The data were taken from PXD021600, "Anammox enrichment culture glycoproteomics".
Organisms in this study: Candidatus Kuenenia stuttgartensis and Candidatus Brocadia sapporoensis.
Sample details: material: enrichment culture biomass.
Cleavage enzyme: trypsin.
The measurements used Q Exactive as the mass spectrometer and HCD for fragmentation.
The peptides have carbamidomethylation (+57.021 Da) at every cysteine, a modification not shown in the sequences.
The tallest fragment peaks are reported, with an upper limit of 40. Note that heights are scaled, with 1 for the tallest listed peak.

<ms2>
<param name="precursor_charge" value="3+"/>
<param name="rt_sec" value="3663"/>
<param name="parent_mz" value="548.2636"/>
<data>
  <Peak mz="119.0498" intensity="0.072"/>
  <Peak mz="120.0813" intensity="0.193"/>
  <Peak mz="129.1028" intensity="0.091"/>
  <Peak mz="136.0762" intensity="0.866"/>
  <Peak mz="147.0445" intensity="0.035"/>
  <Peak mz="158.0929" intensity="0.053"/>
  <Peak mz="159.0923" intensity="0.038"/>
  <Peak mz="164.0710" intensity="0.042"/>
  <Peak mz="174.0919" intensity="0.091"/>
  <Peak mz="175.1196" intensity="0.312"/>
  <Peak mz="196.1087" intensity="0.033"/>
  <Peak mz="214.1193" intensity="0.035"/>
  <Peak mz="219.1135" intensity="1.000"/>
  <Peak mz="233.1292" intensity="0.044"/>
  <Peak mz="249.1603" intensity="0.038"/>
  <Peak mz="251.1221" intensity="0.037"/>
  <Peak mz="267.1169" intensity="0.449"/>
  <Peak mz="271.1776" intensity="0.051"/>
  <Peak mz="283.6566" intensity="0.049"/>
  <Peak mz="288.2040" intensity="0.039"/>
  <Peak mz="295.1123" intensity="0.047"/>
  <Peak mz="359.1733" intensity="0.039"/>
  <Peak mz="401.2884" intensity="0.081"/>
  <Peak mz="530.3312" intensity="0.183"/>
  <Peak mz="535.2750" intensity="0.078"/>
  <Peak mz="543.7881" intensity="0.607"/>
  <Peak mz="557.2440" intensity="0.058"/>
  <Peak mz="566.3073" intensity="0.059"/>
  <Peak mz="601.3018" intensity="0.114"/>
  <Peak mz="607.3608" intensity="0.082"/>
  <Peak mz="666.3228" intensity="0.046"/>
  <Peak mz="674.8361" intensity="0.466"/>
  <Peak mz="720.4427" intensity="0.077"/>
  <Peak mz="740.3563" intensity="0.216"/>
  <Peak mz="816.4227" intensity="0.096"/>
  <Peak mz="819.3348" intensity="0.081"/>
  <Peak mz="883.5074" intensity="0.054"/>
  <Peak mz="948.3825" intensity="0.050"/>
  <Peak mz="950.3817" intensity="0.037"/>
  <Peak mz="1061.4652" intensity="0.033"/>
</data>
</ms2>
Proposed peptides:
* YMFDNRGNDELLR (confident)
Elemental formula: C70H107N21O23S | Monoisotopic mass: 1641.7569 Da | Error: +7.3 ppm | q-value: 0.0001 | Organism: Kuenenia stuttgartiensis | Measured neutral mass: 1641.769 Da
Assigned peaks:
- 136.08: immonium Y
- 543.79: y9²⁺
- 674.84: y11²⁺
- 267.12: a2
- 175.12: y1
- 740.36: y12²⁺
- 120.08: immonium F
- 530.33: y4
- 601.30: y10²⁺
- 816.42: y7
- 401.29: y3
- 535.28: y9-NH3²⁺
- 158.09: y1-NH3
- 271.18: y2-NH3
- 295.11: b2
- 666.32: y11-NH3²⁺
- 288.20: y2